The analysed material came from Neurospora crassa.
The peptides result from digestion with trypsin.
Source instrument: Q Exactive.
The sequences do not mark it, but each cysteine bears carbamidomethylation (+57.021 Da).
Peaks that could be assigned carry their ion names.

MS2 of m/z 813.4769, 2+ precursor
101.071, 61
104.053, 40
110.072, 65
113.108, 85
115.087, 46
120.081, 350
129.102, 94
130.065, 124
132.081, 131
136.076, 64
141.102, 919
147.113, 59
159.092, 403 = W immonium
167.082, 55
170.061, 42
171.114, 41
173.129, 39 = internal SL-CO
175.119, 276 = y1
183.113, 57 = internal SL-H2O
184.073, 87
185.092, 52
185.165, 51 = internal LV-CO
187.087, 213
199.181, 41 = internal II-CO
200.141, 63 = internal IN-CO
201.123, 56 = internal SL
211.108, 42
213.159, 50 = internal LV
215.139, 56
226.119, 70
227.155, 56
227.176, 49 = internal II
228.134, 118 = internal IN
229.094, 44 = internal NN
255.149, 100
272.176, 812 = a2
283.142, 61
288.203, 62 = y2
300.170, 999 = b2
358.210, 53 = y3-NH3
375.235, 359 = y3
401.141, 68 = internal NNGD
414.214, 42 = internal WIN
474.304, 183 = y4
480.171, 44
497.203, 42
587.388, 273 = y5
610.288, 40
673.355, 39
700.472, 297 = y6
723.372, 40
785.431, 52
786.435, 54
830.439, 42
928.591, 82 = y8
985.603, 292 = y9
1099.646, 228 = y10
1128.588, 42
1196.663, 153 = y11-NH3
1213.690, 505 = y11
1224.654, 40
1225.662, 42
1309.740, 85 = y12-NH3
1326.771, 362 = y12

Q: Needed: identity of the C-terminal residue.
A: R = arginine.

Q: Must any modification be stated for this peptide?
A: None to report.

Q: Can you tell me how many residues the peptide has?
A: 14 residues in total.

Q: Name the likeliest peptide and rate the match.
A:
1. IWINNGDIILVSLR: almost certain